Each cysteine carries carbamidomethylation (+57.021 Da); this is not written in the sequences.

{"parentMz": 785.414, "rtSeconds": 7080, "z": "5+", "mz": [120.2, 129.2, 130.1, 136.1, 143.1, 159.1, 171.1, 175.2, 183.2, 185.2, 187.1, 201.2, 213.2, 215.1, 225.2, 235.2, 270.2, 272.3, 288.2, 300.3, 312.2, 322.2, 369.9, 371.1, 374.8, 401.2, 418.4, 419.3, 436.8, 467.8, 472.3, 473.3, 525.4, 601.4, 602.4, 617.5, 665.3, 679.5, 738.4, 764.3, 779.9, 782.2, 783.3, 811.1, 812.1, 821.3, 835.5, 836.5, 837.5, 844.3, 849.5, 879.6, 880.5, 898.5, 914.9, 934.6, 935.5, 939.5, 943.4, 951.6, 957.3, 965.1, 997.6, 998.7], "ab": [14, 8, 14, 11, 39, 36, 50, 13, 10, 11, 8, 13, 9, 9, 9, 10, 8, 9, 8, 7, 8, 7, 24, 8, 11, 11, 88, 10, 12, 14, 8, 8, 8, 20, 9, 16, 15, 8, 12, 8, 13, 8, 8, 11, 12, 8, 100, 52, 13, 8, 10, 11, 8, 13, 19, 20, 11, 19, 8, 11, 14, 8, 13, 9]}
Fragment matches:
mz,ion
175.2,y1
288.2,y2
601.4,y5
738.4,y6
369.9,y6^2
835.5,y7
418.4,y7^2
617.5,y10^2
849.5,y22^3
171.1,b2
143.1,a2
472.3,a5
467.8,b9^2 or y8^2
934.6,y8 or b9
159.1,Imm-W
602.4,y5 M+1
836.5,y7 M+1
Candidates: {"VAVTELAHIVDETLAANNLDRSELDWLVPHQANLR": "99%"}
Mods: none
Molecular formula: C172H276N50O55
Theoretical neutral mass: 3922.0337 Da
Matched intensity: 51%
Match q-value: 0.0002
Measured neutral mass: 3922.034 Da
Residues the ladder does not order: V1-A2, V3-T13, L14-D25, W26-V28, Q31-N33

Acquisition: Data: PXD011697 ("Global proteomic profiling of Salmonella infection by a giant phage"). The biological source of the sample is Salmonella phage SPN3US. The peptides result from digestion with trypsin. Instrument: Orbitrap Fusion Lumos. Low-resolution MS/MS; allow 0.5 m/z on fragment masses.